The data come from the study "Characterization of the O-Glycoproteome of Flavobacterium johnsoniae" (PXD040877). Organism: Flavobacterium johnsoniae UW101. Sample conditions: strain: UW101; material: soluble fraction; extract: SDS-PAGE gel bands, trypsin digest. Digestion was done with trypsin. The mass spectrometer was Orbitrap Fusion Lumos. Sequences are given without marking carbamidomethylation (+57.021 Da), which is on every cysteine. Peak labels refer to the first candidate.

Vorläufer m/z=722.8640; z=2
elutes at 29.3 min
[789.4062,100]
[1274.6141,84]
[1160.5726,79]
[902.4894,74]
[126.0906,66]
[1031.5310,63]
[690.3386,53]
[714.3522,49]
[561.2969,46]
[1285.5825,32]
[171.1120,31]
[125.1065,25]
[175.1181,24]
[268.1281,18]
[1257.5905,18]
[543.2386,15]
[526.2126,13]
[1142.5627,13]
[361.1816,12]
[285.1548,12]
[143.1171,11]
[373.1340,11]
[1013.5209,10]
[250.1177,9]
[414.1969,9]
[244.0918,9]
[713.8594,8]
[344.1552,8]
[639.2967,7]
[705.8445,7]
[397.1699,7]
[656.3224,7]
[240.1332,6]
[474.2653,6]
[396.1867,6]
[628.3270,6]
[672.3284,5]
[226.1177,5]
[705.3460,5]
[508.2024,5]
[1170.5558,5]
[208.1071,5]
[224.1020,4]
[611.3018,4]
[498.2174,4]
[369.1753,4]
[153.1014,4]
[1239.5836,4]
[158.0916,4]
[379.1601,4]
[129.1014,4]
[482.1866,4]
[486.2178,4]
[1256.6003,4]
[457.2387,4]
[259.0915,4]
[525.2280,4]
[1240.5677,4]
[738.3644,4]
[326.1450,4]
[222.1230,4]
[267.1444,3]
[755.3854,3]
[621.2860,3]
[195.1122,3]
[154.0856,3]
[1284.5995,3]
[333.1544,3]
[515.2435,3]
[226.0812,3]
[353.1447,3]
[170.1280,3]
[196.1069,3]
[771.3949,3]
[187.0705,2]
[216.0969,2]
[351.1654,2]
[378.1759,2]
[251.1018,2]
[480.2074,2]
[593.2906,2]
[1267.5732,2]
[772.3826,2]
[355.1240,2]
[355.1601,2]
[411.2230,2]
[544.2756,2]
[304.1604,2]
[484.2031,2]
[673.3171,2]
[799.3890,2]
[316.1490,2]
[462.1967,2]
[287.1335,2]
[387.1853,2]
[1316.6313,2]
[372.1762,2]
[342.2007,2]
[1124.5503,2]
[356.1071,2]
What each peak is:
789.41  y7
1274.61  y11
1160.57  y10
902.49  y8
1031.53  y9
690.34  y6
714.35  parent-NH3(2+)
561.30  y5
171.11  b1
175.12  y1
268.13  b2-NH3
1257.59  y11-NH3
543.24  b4
526.21  b4-NH3
1142.56  y10-H2O
361.18  y3
285.15  b2
143.12  a1
373.13  int. NEE
1013.52  y9-H2O
414.20  b3
244.09  int. NE
713.86  parent-H2O(2+)
344.16  y3-NH3
639.30  b5-NH3
397.17  b3-NH3
656.32  b5
474.27  y4
396.19  b3-H2O
628.33  a5
672.33  y6-H2O
158.09  y1-NH3
486.22  int. NEEI
1256.60  y11-H2O
457.24  y4-NH3
259.09  int. EE
525.23  b4-H2O
738.36  b6-NH3
267.14  b2-H2O
755.39  b6
515.24  a4
226.08  int. NE-H2O
771.39  y7-H2O
187.07  int. GE
216.10  int. NE-CO
772.38  y7-NH3
355.12  int. NEE-H2O
544.28  y5-NH3
304.16  y2
673.32  y6-NH3
316.15  int. VES
287.13  y2-NH3
387.19  int. ESLG
372.18  int. EEI
342.20  int. EIV
1124.55  b10-NH3
Plausible peptides:
* [Acetyl]-KNEEIVESLGER [90%]
Mods: acetylation on the N-terminus | Molecular formula: C60H101N17O24 | Calculated monoisotopic mass: 1443.7205 Da | Matched intensity: 77% | Cleavages seen: 11 of 11 | From protein: DNA-directed RNA polymerase subunit beta' (rpoC, A5FIJ4) | Observed mass: 1443.713 Da | Residues the ladder does not order: none